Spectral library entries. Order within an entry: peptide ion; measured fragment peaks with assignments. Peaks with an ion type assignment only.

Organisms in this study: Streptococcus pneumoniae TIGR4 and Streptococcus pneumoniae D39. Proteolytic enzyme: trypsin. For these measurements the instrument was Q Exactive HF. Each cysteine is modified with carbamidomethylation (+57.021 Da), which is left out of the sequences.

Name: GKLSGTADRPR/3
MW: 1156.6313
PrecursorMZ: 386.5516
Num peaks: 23
86.097 795 imm(L/I)
112.088 133 imm(R-NH3)
141.103 99 b3-H2O 2+
158.092 128 y1-NH3
173.129 115 int(LS-CO)
175.119 615 y1
186.124 334 b2
201.124 122 int(LS)
214.640 599 y3 2+
272.170 310 y2
281.198 160 b3-H2O
411.246 102 y3-NH3
428.271 196 y3
430.223 984 y8 2+
477.752 92 y9-H2O 2+
486.766 999 y9 2+
526.273 156 y4-NH3
597.306 197 y5-NH3
614.349 71 y5
698.346 111 y6-NH3
755.370 115 y7-NH3
772.410 123 y7
842.408 98 y8-NH3
ID confidence: very high, 99%

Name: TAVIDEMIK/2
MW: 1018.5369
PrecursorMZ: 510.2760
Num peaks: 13
72.081 311 imm(V)
74.060 183 a1
86.097 249 imm(L/I)
145.097 999 a2
147.113 96 y1
173.092 766 b2
245.079 136 int(DE)
260.197 142 y2
358.163 124 int(IDE)
376.118 269 int(DEM)
391.236 118 y3
489.197 182 int(IDEM)
520.275 118 y4
ID confidence: very high, 99%

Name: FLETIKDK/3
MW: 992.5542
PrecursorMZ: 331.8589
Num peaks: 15
84.081 184 imm(K-NH3)
86.097 480 imm(L/I)
120.081 999 imm(F)
129.102 210 y1-H2O
130.085 63 y1-NH3
147.113 102 y1
215.139 125 int(TI)
233.167 49 a2
243.134 43 int(LE)
262.142 55 y2
358.201 49 b6-NH3 2+
373.212 49 y3-NH3
390.237 98 y3
503.312 67 y4
604.357 101 y5
ID confidence: very high, 99%

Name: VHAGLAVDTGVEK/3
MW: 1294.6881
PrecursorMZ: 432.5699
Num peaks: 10
110.072 703 imm(H)
129.102 999 y1-H2O
130.087 681 y1-NH3
147.113 526 y1
237.135 773 b2
258.145 713 y2-H2O
478.279 700 b5
533.297 669 y5
549.310 934 b6
648.316 775 y6
ID confidence: very high, 99%